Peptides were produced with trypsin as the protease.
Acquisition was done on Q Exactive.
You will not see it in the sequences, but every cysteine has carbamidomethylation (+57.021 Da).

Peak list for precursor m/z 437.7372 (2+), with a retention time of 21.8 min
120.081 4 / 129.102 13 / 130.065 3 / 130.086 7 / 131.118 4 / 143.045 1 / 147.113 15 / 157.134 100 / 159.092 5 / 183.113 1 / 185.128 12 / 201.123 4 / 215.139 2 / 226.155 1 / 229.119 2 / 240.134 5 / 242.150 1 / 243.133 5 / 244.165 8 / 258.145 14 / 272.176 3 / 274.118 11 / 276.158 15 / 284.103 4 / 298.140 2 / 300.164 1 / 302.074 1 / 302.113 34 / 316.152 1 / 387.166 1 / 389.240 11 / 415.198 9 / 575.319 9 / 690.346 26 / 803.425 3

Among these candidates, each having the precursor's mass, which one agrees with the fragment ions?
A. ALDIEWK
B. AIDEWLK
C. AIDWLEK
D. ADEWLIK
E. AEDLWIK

Answer: C, AIDWLEK. Per candidate, the matched b and y ions number 5 for A, 5 for B, 7 for C, 2 for D and 2 for E.

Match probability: 99%
Fragment assignments:
129.102: y1-18
130.086: y1-17
147.113: y1
157.134: a2
159.092: immonium W
185.128: b2
201.123: internal-ID-28
215.139: internal-LE-28
229.119: internal-ID
243.133: internal-LE
258.145: y2-18
274.118: internal-DW-28
276.158: y2
302.113: internal-DW
389.240: y3
415.198: internal-IDW
575.319: y4
690.346: y5
803.425: y6